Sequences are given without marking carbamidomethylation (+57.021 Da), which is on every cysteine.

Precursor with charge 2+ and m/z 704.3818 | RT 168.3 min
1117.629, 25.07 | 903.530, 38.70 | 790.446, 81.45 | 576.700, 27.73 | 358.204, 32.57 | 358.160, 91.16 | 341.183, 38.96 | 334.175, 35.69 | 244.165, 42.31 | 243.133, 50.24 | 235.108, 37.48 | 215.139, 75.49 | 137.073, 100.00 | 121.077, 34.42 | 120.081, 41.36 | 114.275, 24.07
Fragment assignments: 358.160 b3, 790.446 y7, 215.139 a2, 243.133 b2, 244.165 y2, 120.081 imm(F), 341.183 y3-NH3, 903.530 y8, 235.108 internal SF, 334.175 internal SFV, 358.204 y3
Putative peptide: LEDFISFVVNPK, 0.99
Chemical formula: C67H102N14O19
Matched intensity: 73%
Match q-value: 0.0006
Protein's organism: Physcomitrium patens
Neutral mass: 1406.749 Da
Order taken from the database: L1-E2, S6-V9, P11-K12

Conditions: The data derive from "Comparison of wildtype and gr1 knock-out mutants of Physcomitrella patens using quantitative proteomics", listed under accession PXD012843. Sampled organism(s): Physcomitrium patens. The sample: material: protonema; treatment: low light; mixed genotypes: wild type background (plastid roGFP2 sensor line) and gr1 knockout. The digesting enzyme was trypsin. The spectra come from Q Exactive, and fragmentation was by HCD.